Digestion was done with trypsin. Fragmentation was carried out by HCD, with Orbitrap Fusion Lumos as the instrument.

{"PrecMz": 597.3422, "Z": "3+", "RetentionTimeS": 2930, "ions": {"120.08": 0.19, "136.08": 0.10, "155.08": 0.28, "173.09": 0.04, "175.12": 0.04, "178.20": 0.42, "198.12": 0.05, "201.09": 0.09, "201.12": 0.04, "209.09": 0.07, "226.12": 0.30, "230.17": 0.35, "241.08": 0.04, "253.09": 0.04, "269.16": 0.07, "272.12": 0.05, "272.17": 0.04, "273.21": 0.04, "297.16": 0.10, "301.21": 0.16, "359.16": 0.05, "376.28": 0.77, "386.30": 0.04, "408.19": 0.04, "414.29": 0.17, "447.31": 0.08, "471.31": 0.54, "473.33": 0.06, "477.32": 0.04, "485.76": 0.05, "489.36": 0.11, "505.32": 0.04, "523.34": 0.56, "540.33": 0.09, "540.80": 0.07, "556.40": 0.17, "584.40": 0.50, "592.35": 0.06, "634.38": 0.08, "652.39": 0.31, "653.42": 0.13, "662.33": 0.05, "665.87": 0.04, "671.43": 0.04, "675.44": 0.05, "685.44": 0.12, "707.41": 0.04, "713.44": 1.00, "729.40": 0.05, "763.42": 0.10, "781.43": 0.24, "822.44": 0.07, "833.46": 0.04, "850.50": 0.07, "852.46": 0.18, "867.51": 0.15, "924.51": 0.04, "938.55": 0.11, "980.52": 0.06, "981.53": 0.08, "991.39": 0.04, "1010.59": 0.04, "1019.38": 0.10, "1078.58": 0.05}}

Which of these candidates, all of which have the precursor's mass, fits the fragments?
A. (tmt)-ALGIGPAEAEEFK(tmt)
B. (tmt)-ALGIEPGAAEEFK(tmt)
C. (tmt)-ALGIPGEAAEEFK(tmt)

It's B: (tmt)-ALGIEPGAAEEFK(tmt). Per candidate, the matched b and y ions number 11 for A, 13 for B and 11 for C.

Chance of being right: 0.99
Fragment annotation: imm. F (120.08) | internal-PG (155.08) | internal-AE-CO (173.09) | internal-AE (201.09) | internal-PGA (226.12) | whole tag (230.17) | internal-AAE (272.12) | a1 (273.21) | internal-PGAA (297.16) | b1 (301.21) | y1 (376.28) | a2 (386.30) | b2 (414.29) | b3 (471.31) | y2 (523.34) | a4 (556.40) | b4 (584.40) | y3-H2O (634.38) | y3 (652.39) | a5 (685.44) | b5 (713.44) | y4-H2O (763.42) | y4 (781.43) | y5 (852.46) | b7 (867.51) | b8 (938.55) | y7 (980.52) | y7 13C (981.53)